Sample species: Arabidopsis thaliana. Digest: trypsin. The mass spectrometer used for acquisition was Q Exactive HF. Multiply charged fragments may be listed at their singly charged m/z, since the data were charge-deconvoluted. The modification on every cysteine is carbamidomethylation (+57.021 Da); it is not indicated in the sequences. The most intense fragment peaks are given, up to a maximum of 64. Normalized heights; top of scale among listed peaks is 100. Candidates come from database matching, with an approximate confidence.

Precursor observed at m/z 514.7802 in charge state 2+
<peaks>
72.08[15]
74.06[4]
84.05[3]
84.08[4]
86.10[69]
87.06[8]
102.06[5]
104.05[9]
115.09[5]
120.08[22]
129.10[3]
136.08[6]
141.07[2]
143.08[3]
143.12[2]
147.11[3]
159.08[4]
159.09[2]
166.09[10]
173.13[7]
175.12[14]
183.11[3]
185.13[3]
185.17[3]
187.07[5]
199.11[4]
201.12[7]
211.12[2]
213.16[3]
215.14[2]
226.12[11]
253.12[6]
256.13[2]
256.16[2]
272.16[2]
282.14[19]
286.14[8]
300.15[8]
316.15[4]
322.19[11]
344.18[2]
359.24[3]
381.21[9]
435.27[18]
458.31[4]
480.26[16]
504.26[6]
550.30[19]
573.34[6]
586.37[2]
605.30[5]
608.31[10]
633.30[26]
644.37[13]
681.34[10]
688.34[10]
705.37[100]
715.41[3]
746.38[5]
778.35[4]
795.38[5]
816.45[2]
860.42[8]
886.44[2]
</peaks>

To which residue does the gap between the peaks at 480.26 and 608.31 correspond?
Subtraction gives 128.05, which matches the residue mass of glutamine (Q) (128.06).

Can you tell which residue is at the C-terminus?
Residue: arginine (R).

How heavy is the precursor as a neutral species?
1027.546 Da, obtained as 2 × (m/z − 1.00728).

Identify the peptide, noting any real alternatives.
[Gln->pyro-Glu]-QVLPQGTFR (95%)

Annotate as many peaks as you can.
y1: 175.12
y2: 322.19
y4: 480.26
y5: 608.31
y6: 705.37
y6-NH3: 688.34
y6-H2O++: 344.18
a1: 84.05
a2: 183.11
int GT-H2O: 141.07
int GT: 159.08
int VL-CO: 185.17
int VL: 213.16
int PQ: 226.12
immonium V: 72.08
immonium T: 74.06
immonium L/I: 86.10
immonium F: 120.08

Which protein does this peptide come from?
Vacuolar protein sorting-associated protein 51 homolog (VPS51, Q0WQ75), residues 611 to 619; number of other genes with the same peptide: 3.

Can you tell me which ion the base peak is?
What appears at m/z 705.37 is y6, namely the last 6 residues (PQGTFR), charge 1+.